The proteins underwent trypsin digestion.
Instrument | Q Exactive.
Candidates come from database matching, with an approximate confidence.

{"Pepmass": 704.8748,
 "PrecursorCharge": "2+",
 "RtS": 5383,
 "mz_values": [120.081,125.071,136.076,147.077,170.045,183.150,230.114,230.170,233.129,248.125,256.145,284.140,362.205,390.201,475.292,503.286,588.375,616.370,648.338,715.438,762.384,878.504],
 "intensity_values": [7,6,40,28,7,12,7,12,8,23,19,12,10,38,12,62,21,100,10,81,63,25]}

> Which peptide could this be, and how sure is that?
[TMT6plex]-C[Carbamidomethyl]LIVYPWTQ [confident]

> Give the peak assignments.
147.08 y1 | 248.13 y2 | 390.20 b1 | 503.29 b2 | 616.37 b3 | 715.44 b4 | 878.50 b5 | 230.11 y2-H2O | 362.21 a1 | 475.29 a2 | 588.38 a3 | 256.15 internal-PW-CO | 284.14 internal-PW | 136.08 imm. Y | 230.17 whole tag

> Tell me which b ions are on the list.
b1, b2, b3, b4 and b5.

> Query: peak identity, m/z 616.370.
The ion b3 gives the peak at m/z 616.370; it corresponds to the first 3 residues (CLI), charge 1+.

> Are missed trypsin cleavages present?
The peptide contains none.